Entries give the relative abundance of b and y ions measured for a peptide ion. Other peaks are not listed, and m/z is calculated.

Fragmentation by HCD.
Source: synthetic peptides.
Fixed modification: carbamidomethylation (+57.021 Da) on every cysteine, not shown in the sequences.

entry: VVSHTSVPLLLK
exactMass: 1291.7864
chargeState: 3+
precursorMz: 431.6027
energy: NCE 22
x: [147.11, 199.14, 212.12, 260.20, 262.64, 292.21, 306.16, 355.70, 373.28, 404.22, 423.24, 486.36, 504.32, 517.31, 524.28, 547.83, 583.42, 597.37, 611.31, 682.49, 710.38, 769.52, 870.57, 920.52, 1033.60]
abundance: [0.08, 0.19, 0.01, 0.08, 0.03, 0.72, 0.10, 0.03, 0.09, 0.03, 0.02, 0.09, 0.15, 0.01, 0.02, 1.00, 0.80, 0.92, 0.28, 0.04, 0.14, 0.09, 0.16, 0.02, 0.01]
label: ["y1+", "b2+", "b4++", "y2+", "b5++", "y5++", "b6++", "b7++", "y3+", "b8++", "b4+", "y4+", "y9++", "b10++", "b5+", "y10++", "y5+", "y11++", "b6+", "y6+", "b7+", "y7+", "y8+", "b9+", "b10+"]

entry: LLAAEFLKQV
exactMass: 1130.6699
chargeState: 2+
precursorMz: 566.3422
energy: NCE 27
x: [118.09, 227.18, 246.14, 298.21, 369.25, 374.24, 382.22, 453.26, 487.32, 498.29, 507.80, 509.80, 634.39, 645.36, 758.44, 763.43, 834.47, 886.54, 905.51, 1014.60, 1018.59]
abundance: [0.07, 0.69, 0.12, 0.26, 0.07, 0.23, 0.01, 0.04, 0.10, 0.05, 0.05, 0.04, 0.18, 0.12, 0.11, 0.20, 0.33, 0.10, 1.00, 0.12, 0.11]
label: ["y1+", "b2+", "y2+", "b3+", "b4+", "y3+", "y6++", "y8++", "y4+", "b5+", "b9++", "y9++", "y5+", "b6+", "b7+", "y6+", "y7+", "b8+", "y8+", "b9+", "y9+"]

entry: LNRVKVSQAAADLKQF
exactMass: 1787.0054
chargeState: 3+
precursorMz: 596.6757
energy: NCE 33
x: [166.09, 228.13, 294.14, 306.20, 355.74, 384.24, 399.25, 422.24, 463.28, 483.30, 498.80, 534.32, 535.32, 569.84, 611.40, 627.35, 650.35, 683.89, 710.47, 721.39, 747.94, 792.43, 797.50, 811.97, 863.46, 925.56, 996.59, 1067.63, 1138.67, 1253.70, 1366.78]
abundance: [0.29, 0.05, 0.19, 0.02, 0.12, 0.12, 0.06, 0.13, 0.07, 0.14, 0.12, 0.12, 0.10, 0.08, 0.22, 1.00, 0.04, 0.18, 0.19, 0.07, 0.13, 0.10, 0.06, 0.02, 0.06, 0.05, 0.04, 0.02, 0.02, 0.15, 0.06]
label: ["y1+", "b2+", "y2+", "b5++", "b6++", "b3+", "b7++", "y3+", "b8++", "b4+", "b9++", "b10++", "y4+", "b11++", "b5+", "b12++", "y5+", "b13++", "b6+", "y6+", "b14++", "y7+", "b7+", "b15++", "y8+", "b8+", "b9+", "b10+", "b11+", "b12+", "b13+"]

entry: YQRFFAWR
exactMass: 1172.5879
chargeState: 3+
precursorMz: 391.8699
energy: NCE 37
x: [175.12, 224.62, 290.16, 292.13, 298.15, 361.20, 432.24, 441.74, 448.23, 505.77, 579.30, 595.30, 726.37]
abundance: [1.00, 0.04, 0.01, 0.05, 0.02, 0.43, 0.80, 0.17, 0.21, 0.37, 0.54, 0.04, 0.44]
label: ["y1+", "b3++", "y4++", "b2+", "b4++", "y2+", "y3+", "y6++", "b3+", "y7++", "y4+", "b4+", "y5+"]

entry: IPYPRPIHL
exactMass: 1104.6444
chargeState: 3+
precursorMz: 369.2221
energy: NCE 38
x: [132.10, 211.14, 269.16, 366.73, 448.26, 479.30, 627.36, 635.40, 724.41, 732.45, 895.51]
abundance: [0.13, 0.04, 0.49, 0.07, 0.06, 0.16, 0.14, 0.07, 0.26, 1.00, 0.20]
label: ["y1+", "b2+", "y2+", "y6++", "y7++", "y4+", "b5+", "y5+", "b6+", "y6+", "y7+"]

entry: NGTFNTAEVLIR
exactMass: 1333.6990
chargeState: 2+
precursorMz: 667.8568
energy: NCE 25
x: [172.07, 175.12, 273.12, 288.20, 401.29, 420.19, 500.36, 531.80, 534.23, 582.32, 610.84, 629.40, 635.28, 700.44, 706.32, 801.48, 835.36, 915.53, 934.43, 1062.59, 1163.64]
abundance: [0.18, 0.20, 0.37, 0.13, 0.25, 0.06, 0.22, 0.07, 0.06, 0.05, 0.03, 0.35, 0.04, 0.62, 0.02, 0.52, 0.03, 1.00, 0.04, 0.96, 0.09]
label: ["b2+", "y1+", "b3+", "y2+", "y3+", "b4+", "y4+", "y9++", "b5+", "y10++", "y11++", "y5+", "b6+", "y6+", "b7+", "y7+", "b8+", "y8+", "b9+", "y9+", "y10+"]

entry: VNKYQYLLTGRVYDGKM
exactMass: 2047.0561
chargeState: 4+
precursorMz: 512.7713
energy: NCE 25
x: [150.06, 214.12, 317.17, 335.17, 342.21, 342.84, 380.53, 398.70, 418.23, 455.25, 463.23, 505.28, 513.76, 570.30, 612.32, 626.84, 633.34, 650.34, 708.37, 796.40, 853.93, 909.48]
abundance: [0.49, 0.03, 0.03, 0.13, 0.02, 0.03, 0.08, 0.12, 0.04, 0.07, 0.10, 0.05, 0.50, 1.00, 0.24, 0.28, 0.08, 0.91, 0.10, 0.16, 0.09, 0.05]
label: ["y1+", "b2+", "b5++", "y3+", "b3+", "y9+++", "y10+++", "b6++", "y11+++", "b7++", "y8++", "b4+", "y9++", "y10++", "y15+++", "y11++", "b5+", "y16+++", "y12++", "b6+", "y14++", "b7+"]

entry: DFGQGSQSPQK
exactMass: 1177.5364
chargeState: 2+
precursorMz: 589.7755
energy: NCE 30
x: [147.11, 263.10, 320.12, 372.22, 430.22, 448.18, 458.73, 459.26, 532.26, 674.35, 731.37, 859.43, 916.45]
abundance: [0.32, 0.50, 0.10, 0.30, 0.09, 0.06, 0.09, 0.20, 0.10, 0.21, 1.00, 0.14, 0.67]
label: ["y1+", "b2+", "b3+", "y3+", "y8++", "b4+", "y9++", "y4+", "y10++", "y6+", "y7+", "y8+", "y9+"]

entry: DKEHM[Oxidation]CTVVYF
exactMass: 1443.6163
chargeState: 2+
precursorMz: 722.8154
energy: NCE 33
x: [166.09, 244.13, 329.15, 373.17, 409.15, 459.68, 509.21, 510.23, 536.73, 558.74, 657.27, 817.30, 918.34, 935.40, 1017.41, 1116.48]
abundance: [0.42, 0.05, 1.00, 0.05, 0.04, 0.45, 0.77, 0.11, 0.04, 0.18, 0.03, 0.03, 0.13, 0.07, 0.35, 0.30]
label: ["y1+", "b2+", "y2+", "b3+", "b6++", "b7++", "b8++", "b4+", "y8++", "b9++", "b5+", "b6+", "b7+", "y7+", "b8+", "b9+"]

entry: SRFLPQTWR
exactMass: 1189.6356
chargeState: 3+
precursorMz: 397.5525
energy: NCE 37
x: [175.12, 244.14, 301.18, 361.20, 391.21, 462.25, 504.29, 590.30, 601.35, 687.36, 729.40]
abundance: [0.46, 0.97, 0.02, 0.26, 0.88, 0.59, 1.00, 0.24, 0.01, 0.14, 0.01]
label: ["y1+", "b2+", "b5++", "y2+", "b3+", "y3+", "b4+", "y4+", "b5+", "y5+", "b6+"]

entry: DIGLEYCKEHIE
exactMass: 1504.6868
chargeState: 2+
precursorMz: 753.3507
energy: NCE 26
x: [148.06, 229.12, 261.14, 286.14, 398.20, 399.22, 408.19, 489.72, 527.25, 528.27, 554.24, 554.75, 610.78, 623.28, 639.30, 655.34, 679.82, 691.33, 695.84, 815.37, 851.36, 978.43, 979.46, 1107.48, 1108.50, 1220.56, 1245.56, 1277.58]
abundance: [0.03, 0.23, 0.21, 0.70, 0.18, 0.18, 0.01, 0.04, 0.08, 0.15, 0.13, 0.04, 0.17, 1.00, 0.91, 0.12, 0.40, 0.05, 0.31, 0.24, 0.02, 0.39, 0.09, 0.37, 0.21, 0.04, 0.10, 0.19]
label: ["y1+", "b2+", "y2+", "b3+", "y3+", "b4+", "y6++", "y7++", "y4+", "b5+", "y8++", "b9++", "y9++", "b10++", "y10++", "y5+", "b11++", "b6+", "y11++", "y6+", "b7+", "y7+", "b8+", "y8+", "b9+", "y9+", "b10+", "y10+"]

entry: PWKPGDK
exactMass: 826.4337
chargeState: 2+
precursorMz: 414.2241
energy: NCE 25
x: [147.11, 284.14, 319.16, 341.17, 365.70, 412.23, 416.21, 544.31, 681.34, 730.39]
abundance: [0.62, 0.51, 0.03, 0.04, 0.10, 0.18, 1.00, 0.92, 0.19, 0.86]
label: ["y1+", "b2+", "y3+", "b6++", "y6++", "b3+", "y4+", "y5+", "b6+", "y6+"]